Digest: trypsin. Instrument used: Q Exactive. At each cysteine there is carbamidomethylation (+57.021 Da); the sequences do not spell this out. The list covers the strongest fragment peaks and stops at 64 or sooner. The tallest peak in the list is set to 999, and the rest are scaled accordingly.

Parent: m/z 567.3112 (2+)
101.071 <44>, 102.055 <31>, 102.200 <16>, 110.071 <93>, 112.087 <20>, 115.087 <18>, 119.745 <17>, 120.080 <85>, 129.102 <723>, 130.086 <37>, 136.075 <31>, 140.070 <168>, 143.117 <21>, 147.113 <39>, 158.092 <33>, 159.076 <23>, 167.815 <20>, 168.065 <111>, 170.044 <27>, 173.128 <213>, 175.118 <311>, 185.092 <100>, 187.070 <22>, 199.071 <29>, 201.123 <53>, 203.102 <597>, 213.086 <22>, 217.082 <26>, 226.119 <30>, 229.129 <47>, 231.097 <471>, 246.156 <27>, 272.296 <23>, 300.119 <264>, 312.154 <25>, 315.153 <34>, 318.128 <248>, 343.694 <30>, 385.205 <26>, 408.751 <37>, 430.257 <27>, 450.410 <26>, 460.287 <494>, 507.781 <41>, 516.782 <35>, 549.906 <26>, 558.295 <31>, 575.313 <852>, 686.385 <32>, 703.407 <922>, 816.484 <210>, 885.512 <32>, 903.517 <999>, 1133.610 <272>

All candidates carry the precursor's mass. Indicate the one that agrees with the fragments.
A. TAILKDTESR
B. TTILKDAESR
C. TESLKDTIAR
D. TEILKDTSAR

C

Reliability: 0.99
Assigned peaks: 903.517: y8, 703.407: y6, 575.313: y5, 203.102: a2, 460.287: y4, 231.097: b2, 175.118: y1, 1133.610: precursor, 300.119: b3-H2O, 318.128: b3, 173.128: SL-CO internal, 816.484: y7, 201.123: SL internal, 229.129: y2-NH3, 507.781: y9-H2O++, 408.751: y7++, 516.782: y9++, 158.092: y1-NH3, 885.512: y8-H2O, 686.385: y6-NH3, 102.055: imm. E, 558.295: y5-NH3, 343.694: y6-NH3++, 199.071: ES-H2O internal, 246.156: y2, 217.082: ES internal, 213.086: b2-H2O, 112.087: imm. R-NH3